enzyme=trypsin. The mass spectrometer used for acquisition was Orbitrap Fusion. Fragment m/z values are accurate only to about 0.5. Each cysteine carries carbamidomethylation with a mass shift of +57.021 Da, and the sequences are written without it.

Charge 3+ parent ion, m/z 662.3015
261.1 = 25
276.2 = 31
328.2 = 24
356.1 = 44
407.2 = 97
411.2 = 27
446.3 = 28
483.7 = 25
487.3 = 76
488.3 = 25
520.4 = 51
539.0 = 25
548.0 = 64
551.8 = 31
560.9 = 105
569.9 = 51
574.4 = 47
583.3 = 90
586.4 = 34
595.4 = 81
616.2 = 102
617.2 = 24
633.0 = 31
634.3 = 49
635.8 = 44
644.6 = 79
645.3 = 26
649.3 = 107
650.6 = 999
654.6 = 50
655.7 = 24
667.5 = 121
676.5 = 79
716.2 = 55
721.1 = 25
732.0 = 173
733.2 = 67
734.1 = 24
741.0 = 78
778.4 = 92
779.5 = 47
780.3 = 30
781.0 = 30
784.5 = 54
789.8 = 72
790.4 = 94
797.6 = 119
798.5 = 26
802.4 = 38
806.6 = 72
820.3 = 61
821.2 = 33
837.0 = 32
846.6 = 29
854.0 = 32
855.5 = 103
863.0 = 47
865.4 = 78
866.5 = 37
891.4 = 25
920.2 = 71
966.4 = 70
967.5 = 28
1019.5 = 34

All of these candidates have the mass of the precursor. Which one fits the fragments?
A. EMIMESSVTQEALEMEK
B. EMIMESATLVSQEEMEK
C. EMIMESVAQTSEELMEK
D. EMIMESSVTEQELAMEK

The answer is C, EMIMESVAQTSEELMEK. Matched b and y fragment ions: 11 for A, 10 for B, 21 for C and 10 for D.

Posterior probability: 0.99
Fragment matches:
276.2 → y2 +EK
407.2 → y3 +M
649.3 → y5 +EL
778.4 → y6 +E
865.4 → y7 +S
966.4 → y8 +T
583.3 → y10^2 +AQ
676.5 → y12^2 +SV
741.0 → y13^2 +E
863.0 → y15^2 +IM
261.1 → b2 +EM
634.3 → b5 +IME
820.3 → b7 +SV
891.4 → b8 +A
1019.5 → b9 +Q
560.9 → b10^2 +T
855.5 → b15^2
667.5 → y12-H2O^2
732.0 → y13-H2O^2
797.6 → y14-H2O^2
356.1 → b3-H2O
616.2 → b5-H2O
802.4 → b7-H2O
595.4 → b11-H2O^2
617.2 → b5-H2O+i
779.5 → y6+i
821.2 → b7+i
866.5 → y7+i
967.5 → y8+i